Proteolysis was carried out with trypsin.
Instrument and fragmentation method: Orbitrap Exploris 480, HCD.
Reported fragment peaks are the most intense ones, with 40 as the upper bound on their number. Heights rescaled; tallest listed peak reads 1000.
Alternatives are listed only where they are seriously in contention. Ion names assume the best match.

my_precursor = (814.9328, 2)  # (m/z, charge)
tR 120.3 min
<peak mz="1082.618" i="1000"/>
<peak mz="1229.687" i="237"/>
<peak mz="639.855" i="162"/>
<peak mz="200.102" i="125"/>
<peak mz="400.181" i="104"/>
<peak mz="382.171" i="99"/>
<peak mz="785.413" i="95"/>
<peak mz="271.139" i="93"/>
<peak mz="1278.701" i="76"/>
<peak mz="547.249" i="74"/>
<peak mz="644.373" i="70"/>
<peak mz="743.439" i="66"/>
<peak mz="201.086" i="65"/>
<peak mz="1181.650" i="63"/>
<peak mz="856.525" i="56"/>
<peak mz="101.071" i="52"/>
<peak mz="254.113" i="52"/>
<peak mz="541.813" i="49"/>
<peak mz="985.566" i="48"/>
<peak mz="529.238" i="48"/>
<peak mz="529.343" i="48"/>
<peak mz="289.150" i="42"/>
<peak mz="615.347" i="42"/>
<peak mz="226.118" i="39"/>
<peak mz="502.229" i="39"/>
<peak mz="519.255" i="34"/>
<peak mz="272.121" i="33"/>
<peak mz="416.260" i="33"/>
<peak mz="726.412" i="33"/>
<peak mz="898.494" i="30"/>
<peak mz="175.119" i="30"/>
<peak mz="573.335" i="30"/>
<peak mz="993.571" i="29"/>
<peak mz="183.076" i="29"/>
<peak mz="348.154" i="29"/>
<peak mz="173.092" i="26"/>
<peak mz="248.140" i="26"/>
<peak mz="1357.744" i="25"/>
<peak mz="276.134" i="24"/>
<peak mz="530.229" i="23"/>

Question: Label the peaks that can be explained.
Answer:
| m/z | ion |
|---|---|
| 101.07 | imm. Q |
| 173.09 | a2+ |
| 175.12 | y1+ |
| 183.08 | b2-H2O+ |
| 200.10 | AQ internal |
| 201.09 | b2+ |
| 248.14 | QF-CO internal |
| 254.11 | b3-H2O+ |
| 271.14 | AAQ internal |
| 272.12 | b3+ |
| 276.13 | QF internal |
| 382.17 | b4-H2O+ |
| 400.18 | b4+ |
| 416.26 | y3+ |
| 502.23 | QFPE internal |
| 519.26 | a5+ |
| 529.24 | b5-H2O+ |
| 529.34 | y4+ |
| 541.81 | y9++ |
| 547.25 | b5+ |
| 615.35 | y10++ |
| 644.37 | y5+ |
| 726.41 | y6-NH3+ |
| 743.44 | y6+ |
| 856.53 | y7+ |
| 985.57 | y8+ |
| 1082.62 | y9+ |
| 1229.69 | y10+ |
| 1357.74 | y11+ |

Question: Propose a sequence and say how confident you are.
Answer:
1. EAAQFPELVDILQR | 0.99
Further peaks fit a co-eluting peptide: VVASLQGAPLGVAPPSVLPDISPTR (3+), giving y5+ 573.34, y7+ 785.41, y8+ 898.49, b11+ 993.57, y11+ 1181.65, y12+ 1278.70